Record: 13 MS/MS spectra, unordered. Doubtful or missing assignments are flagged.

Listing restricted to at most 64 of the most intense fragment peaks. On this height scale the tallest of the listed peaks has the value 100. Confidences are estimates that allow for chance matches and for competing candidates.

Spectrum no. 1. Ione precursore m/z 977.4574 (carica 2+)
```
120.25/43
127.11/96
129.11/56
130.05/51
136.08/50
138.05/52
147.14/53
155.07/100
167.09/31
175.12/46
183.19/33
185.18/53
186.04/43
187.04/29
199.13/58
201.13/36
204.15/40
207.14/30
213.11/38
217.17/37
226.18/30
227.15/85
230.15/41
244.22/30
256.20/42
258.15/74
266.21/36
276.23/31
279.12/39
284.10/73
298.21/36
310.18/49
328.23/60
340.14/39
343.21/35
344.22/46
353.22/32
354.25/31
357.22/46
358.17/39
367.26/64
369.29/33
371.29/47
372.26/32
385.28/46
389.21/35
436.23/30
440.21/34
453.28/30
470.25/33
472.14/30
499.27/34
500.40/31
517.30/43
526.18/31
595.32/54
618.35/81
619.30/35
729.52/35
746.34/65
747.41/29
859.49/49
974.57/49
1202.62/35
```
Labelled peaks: y1+ (147.14), y2+ (276.23), y3+ (389.21), y4+ (517.30), y5+ (618.35), y6+ (746.34), y7+ (859.49), y8+ (974.57), y10+ (1202.62), b2+ (155.07), b3+ (284.10), b5+ (472.14), y1-H2O+ (129.11), a2+ (127.11), a3+ (256.20), y5+ 13C (619.30), y6+ 13C (747.41)
Likeliest peptide: GPETSS[Phospho]LDLDIQTQLEK (confidence 70%); alternatively GPETS[Phospho]SLDLDIQTQLEK (confidence 15%); alternatively GPET[Phospho]SSLDLDIQTQLEK (confidence 10%)

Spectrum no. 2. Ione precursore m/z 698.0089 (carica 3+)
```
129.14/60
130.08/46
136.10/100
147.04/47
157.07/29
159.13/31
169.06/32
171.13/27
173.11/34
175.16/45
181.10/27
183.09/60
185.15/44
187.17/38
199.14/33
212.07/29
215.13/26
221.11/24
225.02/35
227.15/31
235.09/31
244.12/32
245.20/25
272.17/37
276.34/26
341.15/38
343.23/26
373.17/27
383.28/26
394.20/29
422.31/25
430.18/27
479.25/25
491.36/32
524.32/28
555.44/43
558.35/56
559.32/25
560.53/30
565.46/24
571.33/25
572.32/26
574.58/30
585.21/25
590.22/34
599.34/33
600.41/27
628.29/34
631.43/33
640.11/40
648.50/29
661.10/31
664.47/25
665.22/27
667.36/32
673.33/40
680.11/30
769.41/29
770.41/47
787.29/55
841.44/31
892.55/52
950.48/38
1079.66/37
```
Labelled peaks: y1+ (147.04), y3++ (173.11), y5+ (558.35), y6+ (673.33), y8+ (950.48), y16+++ (628.29), b4+ (422.31), y1-H2O+ (129.14), y7-H2O+ (769.41), a2+ (183.09), a4+ or y7++ (394.20), y7+ or b14-H2O++ (787.29), imm. Y (136.10), y5+ 13C (559.32)
Likeliest peptide: LPPNLS[Phospho]PTIEYNDGRPTK (confidence 85%); alternatively LPPNLSPT[Phospho]IEYNDGRPTK (confidence 15%)
Calculated mass: 2091.0038 Da | Residues whose order the peaks leave open: L1-P2, P3-N4, L5-E10, Y11-N12, G14-R15, P16-T17

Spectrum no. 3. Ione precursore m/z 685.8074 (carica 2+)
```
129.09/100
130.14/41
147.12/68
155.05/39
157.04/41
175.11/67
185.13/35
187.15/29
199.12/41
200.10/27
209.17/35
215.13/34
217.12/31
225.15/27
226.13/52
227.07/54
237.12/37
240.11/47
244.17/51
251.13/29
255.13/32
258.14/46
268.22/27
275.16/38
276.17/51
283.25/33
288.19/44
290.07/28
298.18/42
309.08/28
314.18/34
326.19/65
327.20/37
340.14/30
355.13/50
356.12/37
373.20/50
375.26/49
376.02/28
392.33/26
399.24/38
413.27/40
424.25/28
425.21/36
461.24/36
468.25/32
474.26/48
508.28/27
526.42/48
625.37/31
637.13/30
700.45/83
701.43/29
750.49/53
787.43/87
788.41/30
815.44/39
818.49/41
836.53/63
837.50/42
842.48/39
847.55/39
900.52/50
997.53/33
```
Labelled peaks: y1+ (147.12), y2+ (276.17), y3+ (375.26), y4+ (474.26), y6+ (700.45), y7+ (787.43), y8+ (900.52), b2+ (255.13), y1-H2O+ (129.09), b2-H3PO4+ (157.04), b3-H3PO4+ (244.17), b4-H3PO4+ (373.20), b10-H3PO4+ (997.53), a2+ (227.07), a3+ (314.18), p-H3PO4++ (637.13), y6+ 13C (701.43), y7+ 13C (788.41)
Likeliest peptide: SS[Phospho]SELSPEVVEK (confidence 40%); alternatively SSS[Phospho]ELSPEVVEK (confidence 30%); alternatively S[Phospho]SSELSPEVVEK (confidence 30%)

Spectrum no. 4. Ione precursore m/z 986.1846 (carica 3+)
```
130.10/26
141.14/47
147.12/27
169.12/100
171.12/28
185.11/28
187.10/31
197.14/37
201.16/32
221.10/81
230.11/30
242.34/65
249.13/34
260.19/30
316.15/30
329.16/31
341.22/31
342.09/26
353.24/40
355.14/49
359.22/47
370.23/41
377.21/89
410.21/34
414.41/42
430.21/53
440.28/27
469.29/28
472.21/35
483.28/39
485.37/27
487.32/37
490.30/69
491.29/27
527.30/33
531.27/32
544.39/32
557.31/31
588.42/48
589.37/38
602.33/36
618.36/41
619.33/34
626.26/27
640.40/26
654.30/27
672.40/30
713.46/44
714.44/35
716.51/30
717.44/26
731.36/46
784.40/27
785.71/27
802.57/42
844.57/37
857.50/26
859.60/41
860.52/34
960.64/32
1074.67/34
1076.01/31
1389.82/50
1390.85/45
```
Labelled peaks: y1+ (147.12), y2+ (260.19), y3+ (359.22), y4+ (487.32), y5+ (588.42), y7+ (802.57), y8+ (859.60), y9+ (960.64), y10+ (1074.67), y13+ (1389.82), b2+ (249.13), b3+ (377.21), b4+ (490.30), b5+ (618.36), b6+ (731.36), b7+ (844.57), y1-NH3+ (130.10), y4-H2O+ (469.29), y15-H2O++ (785.71), b6-H2O+ (713.46), a2+ (221.10), b4+ 13C (491.29), y13+ 13C (1390.85)
Likeliest peptide: TFQLQLLS[Phospho]PSSSVVPAFNTGTITQVIK (confidence 50%); alternatively TFQLQLLSPS[Phospho]SSVVPAFNTGTITQVIK (confidence 15%); alternatively TFQLQLLSPSSS[Phospho]VVPAFNTGTITQVIK (confidence 15%); alternatively TFQLQLLSPSS[Phospho]SVVPAFNTGTITQVIK (confidence 15%)

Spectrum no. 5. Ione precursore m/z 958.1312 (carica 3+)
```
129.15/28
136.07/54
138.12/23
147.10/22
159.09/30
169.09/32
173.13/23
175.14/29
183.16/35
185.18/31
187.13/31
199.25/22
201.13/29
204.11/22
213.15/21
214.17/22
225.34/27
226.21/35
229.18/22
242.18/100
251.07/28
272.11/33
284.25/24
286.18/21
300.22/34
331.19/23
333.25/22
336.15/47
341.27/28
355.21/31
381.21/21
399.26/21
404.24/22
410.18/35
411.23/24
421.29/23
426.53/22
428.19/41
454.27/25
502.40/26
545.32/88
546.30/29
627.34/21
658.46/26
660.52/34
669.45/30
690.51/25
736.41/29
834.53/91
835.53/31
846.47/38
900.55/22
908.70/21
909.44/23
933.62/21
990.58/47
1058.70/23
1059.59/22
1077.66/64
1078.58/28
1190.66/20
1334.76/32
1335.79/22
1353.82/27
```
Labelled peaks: no ion series assigned
Likeliest peptide: no reliable match

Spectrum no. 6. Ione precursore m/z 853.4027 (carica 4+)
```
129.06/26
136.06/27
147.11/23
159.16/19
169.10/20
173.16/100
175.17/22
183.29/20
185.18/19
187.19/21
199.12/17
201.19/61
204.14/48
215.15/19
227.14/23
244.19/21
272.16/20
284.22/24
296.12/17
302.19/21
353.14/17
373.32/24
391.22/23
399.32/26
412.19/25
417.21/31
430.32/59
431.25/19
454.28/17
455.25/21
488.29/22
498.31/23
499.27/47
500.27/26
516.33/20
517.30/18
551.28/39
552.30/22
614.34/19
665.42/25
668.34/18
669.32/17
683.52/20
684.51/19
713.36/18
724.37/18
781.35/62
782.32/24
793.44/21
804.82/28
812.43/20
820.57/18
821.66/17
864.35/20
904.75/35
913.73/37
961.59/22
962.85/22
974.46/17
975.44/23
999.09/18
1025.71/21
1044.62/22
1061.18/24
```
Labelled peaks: y1+ (147.11), y2+ (204.14), y4+ (430.32), y7+ (781.35), y7++ (391.22), b2+ (201.19), b3+ (302.19), b4+ (417.21), b5+ (516.33), y5-H3PO4+ (499.27), y8-H3PO4+ (812.43), y16-H3PO4++ (820.57), b3-H2O+ (284.22), b5-H2O+ (498.31), a2+ (173.16), a5+ (488.29), y4+ 13C (431.25), y7+ 13C (782.32)
Likeliest peptide: TVTDVSTIDGNAAELVSGRPLSDTTEPSS[Phospho]PEGK (confidence 70%); alternatively TVTDVSTIDGNAAELVSGRPLSDTTEPS[Phospho]SPEGK (confidence 25%)

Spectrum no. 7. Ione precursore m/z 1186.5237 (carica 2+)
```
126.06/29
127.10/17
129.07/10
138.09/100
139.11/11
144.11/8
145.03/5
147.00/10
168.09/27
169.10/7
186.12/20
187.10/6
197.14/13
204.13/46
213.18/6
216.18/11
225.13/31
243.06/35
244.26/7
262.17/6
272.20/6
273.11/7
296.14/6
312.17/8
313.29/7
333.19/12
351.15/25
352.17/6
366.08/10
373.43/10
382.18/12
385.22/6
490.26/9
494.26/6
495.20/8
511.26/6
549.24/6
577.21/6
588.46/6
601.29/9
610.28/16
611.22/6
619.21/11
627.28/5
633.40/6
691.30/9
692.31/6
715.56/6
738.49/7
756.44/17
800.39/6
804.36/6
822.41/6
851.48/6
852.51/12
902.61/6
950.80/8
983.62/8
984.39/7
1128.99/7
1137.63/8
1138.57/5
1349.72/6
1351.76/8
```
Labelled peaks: y1+ (147.00), y2+ (262.17), y4+ (490.26), y5+ (619.21), y6+ (756.44), y8+ (983.62), b2+ (225.13), y1-H2O+ (129.07), y5-H2O+ (601.29), y6-H2O+ (738.49), y7-H2O+ (851.48), y7-NH3+ (852.51), b4-H3PO4+ (351.15), b6-H3PO4+ (577.21), b7-H3PO4+ (691.30), b8-H3PO4+ (804.36), b18-H3PO4++ (950.80), a2+ (197.14), p-H3PO4++ (1137.63), b4-H3PO4+ 13C (352.17)
Likeliest peptide: HSGS[Phospho]PENLGESTLNIHEDLDK (confidence 40%); alternatively HSGSPENLGES[Phospho]TLNIHEDLDK (confidence 35%); alternatively HSGSPENLGEST[Phospho]LNIHEDLDK (confidence 25%)

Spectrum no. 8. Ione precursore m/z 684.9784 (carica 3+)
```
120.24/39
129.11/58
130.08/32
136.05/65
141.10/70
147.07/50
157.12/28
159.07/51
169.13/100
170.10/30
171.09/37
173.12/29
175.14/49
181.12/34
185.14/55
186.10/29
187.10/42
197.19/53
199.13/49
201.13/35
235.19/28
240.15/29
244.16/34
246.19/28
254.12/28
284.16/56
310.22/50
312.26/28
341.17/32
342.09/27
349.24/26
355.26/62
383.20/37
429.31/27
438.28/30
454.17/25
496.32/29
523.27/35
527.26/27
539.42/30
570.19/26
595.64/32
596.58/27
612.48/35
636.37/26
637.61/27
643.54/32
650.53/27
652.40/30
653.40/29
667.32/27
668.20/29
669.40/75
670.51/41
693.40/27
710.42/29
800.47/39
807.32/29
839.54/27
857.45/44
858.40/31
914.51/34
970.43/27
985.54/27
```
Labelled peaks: y1+ (147.07), y2+ (284.16), y3+ (355.26), y6+ (612.48), y7+ (669.40), y8+ (800.47), y9+ (914.51), y10+ (985.54), y13++ (667.32), y15++ (807.32), b2+ (185.14), b11++ (570.19), y1-H2O+ (129.11), b8-H3PO4+ (710.42), b9-H3PO4+ (857.45), b10-H3PO4+ (970.43), a2+ (157.12), imm. F (120.24), y7+ 13C (670.51), b9-H3PO4+ 13C (858.40)
Likeliest peptide: SPTGPS[Phospho]NSFLANMGGTVAHK (confidence 40%); alternatively SPTGPSNS[Phospho]FLANMGGTVAHK (confidence 35%); alternatively SPT[Phospho]GPSNSFLANMGGTVAHK (confidence 10%); alternatively S[Phospho]PTGPSNSFLANMGGTVAHK (confidence 10%)

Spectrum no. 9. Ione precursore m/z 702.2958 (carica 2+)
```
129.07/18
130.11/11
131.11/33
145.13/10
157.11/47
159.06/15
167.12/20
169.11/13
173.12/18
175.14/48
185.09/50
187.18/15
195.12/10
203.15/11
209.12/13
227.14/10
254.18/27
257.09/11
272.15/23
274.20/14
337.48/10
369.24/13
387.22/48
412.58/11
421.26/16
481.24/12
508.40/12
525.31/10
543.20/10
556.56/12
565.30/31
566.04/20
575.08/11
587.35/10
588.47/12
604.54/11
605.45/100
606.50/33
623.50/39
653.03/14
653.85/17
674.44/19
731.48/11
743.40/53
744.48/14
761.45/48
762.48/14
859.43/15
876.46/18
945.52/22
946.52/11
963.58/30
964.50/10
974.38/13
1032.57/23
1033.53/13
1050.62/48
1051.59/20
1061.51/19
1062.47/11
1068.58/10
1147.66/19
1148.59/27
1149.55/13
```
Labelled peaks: y1+ (175.14), y2+ (274.20), y3+ (421.26), y4+ (508.40), y5+ (605.45), y7+ (859.43), y8+ (974.38), y9+ (1061.51), y10+ (1148.59), y11++ (623.50), b2+ (159.06), y1-H2O+ (157.11), y5-H2O+ (587.35), y5-NH3+ (588.47), y6-H3PO4+ (674.44), y7-H3PO4+ (761.45), y8-H3PO4+ (876.46), y9-H3PO4+ (963.58), y10-H3PO4+ (1050.62), y11-H3PO4+ (1147.66), b11-H3PO4+ (1032.57), a2+ (131.11), y5+ 13C (606.50), y7-H3PO4+ 13C (762.48), y9-H3PO4+ 13C (964.50), b11-H3PO4+ 13C (1033.53), y10-H3PO4+ 13C (1051.59), y9+ 13C (1062.47), y10+ 13C (1149.55)
Likeliest peptide: SAPSSDSS[Phospho]PSFVR (confidence 95%)
Calculated mass: 1402.5766 Da | Residues whose order the peaks leave open: S1-A2, S7-S8

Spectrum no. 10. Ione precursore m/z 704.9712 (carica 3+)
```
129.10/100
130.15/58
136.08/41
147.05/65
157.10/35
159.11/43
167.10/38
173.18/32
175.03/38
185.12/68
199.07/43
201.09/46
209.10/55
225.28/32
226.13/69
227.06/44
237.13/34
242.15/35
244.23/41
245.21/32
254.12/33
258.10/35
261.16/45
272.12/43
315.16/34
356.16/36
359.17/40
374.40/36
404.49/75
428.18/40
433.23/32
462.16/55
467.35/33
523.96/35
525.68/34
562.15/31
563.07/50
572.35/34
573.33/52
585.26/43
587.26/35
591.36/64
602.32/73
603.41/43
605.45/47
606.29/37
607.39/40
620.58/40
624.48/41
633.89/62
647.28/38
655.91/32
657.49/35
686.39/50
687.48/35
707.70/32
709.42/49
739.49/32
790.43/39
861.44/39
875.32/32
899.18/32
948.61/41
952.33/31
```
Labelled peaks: y1+ (147.05), y2+ (261.16), y3+ (374.40), y5+ (602.32), y7+ (790.43), y8+ (861.44), y9+ (948.61), b2+ (237.13), a2+ (209.10)
Likeliest peptide: HVS[Phospho]TSSDEGSPSASTPMINK isolated at M+1 (confidence 25%); alternatively HVSTSS[Phospho]DEGSPSASTPMINK isolated at M+1 (confidence 25%); alternatively HVSTS[Phospho]SDEGSPSASTPMINK isolated at M+1 (confidence 20%); alternatively HVST[Phospho]SSDEGSPSASTPMINK isolated at M+1 (confidence 15%)

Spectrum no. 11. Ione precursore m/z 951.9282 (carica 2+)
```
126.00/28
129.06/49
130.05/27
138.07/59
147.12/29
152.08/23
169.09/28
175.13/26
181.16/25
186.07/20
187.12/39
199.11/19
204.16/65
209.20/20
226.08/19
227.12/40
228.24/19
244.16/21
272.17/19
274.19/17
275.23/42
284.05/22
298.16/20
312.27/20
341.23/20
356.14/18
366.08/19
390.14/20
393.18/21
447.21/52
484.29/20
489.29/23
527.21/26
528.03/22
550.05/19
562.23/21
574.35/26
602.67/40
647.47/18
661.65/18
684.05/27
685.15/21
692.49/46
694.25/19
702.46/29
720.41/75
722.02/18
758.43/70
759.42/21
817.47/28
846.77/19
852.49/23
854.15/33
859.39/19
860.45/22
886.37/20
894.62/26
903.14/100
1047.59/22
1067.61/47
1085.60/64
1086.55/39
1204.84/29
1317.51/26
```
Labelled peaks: y1+ (147.12), y2+ (204.16), y3+ (275.23), y5+ (447.21), y6+ (562.23), y8+ (758.43), y9+ (859.39), y11+ (1085.60), y1-H2O+ (129.06), y2-H2O+ (186.07), y2-NH3+ (187.12), b7-H3PO4+ (720.41), b8-H3PO4+ (817.47), b10-H3PO4+ (1047.59), y4+ or b3-H2O+ (390.14), p-H3PO4++ (903.14), y8+ 13C (759.42), y11+ 13C (1086.55)
Likeliest peptide: LT[Phospho]LSEGHPETPVDGDAGK (confidence 60%); alternatively LTLS[Phospho]EGHPETPVDGDAGK (confidence 35%)

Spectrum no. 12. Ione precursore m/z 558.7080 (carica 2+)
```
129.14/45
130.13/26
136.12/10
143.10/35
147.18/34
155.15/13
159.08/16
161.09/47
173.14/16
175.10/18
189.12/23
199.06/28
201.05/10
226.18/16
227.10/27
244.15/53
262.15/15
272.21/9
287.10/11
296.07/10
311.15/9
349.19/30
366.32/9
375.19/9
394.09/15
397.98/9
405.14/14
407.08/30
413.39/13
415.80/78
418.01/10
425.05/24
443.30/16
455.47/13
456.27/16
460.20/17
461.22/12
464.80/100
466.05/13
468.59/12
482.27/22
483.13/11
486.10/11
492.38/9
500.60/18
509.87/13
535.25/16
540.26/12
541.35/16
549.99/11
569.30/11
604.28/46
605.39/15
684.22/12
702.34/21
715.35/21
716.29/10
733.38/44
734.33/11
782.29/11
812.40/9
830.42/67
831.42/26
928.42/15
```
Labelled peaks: y1+ (147.18), y2+ (262.15), y3+ (349.19), y5+ (535.25), y6+ (702.34), y8+ (928.42), y8++ (464.80), b2+ (189.12), y1-H2O+ (129.14), y2-H2O+ (244.15), y6-H3PO4+ (604.28), y7-H3PO4+ (733.38), y8-H3PO4+ (830.42), y8-H3PO4++ (415.80), b6-H3PO4+ (541.35), a2+ (161.09), p-H3PO4++ (509.87), p-H2O++ (549.99), y6-H3PO4+ 13C (605.39), y7-H3PO4+ 13C (734.33)
Likeliest peptide: STPES[Phospho]GESDK (confidence 99%)
Calculated mass: 1115.4020 Da | Residues whose order the peaks leave open: S1-T2, P3-E4, G6-E7

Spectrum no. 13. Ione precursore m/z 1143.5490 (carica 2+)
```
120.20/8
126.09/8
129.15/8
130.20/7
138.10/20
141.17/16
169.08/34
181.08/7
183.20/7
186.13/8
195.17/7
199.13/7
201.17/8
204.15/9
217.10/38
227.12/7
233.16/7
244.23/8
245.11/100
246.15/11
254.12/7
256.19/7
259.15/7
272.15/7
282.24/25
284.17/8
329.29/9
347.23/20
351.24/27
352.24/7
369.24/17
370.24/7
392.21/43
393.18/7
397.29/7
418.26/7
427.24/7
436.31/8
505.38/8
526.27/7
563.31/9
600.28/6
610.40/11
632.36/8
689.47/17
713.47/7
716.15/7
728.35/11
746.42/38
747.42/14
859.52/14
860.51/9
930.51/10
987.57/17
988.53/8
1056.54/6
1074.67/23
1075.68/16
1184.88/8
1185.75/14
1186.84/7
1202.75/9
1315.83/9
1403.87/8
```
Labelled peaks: y3+ (347.23), y5+ (563.31), b2+ (245.11), b3+ (392.21), b4+ (505.38), y1-H2O+ (129.15), y3-H2O+ (329.29), y6-H3PO4+ (632.36), y7-H3PO4+ (689.47), y8-H3PO4+ (746.42), y9-H3PO4+ (859.52), y10-H3PO4+ (930.51), y11-H3PO4+ (987.57), y12-H3PO4+ (1074.67), y13-H3PO4+ (1202.75), y14-H3PO4+ (1315.83), b2-H2O+ (227.12), a2+ (217.10), imm. F (120.20), b3+ 13C (393.18), y8-H3PO4+ 13C (747.42), y9-H3PO4+ 13C (860.51), y11-H3PO4+ 13C (988.53), y12-H3PO4+ 13C (1075.68)
Likeliest peptide: DEFLPALSLQSGALGGS[Phospho]SESLK (confidence 85%); alternatively DEFLPALSLQSGALGGSS[Phospho]ESLK (confidence 10%)
Calculated mass: 2285.0828 Da | Residues whose order the peaks leave open: D1-E2, P5-S17, S18-E19, S20-K22

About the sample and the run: Organism(s): Mus musculus. The mass spectrometer used for acquisition was Orbitrap Fusion Lumos. Fragment masses are of low resolution, good to about 0.5 m/z.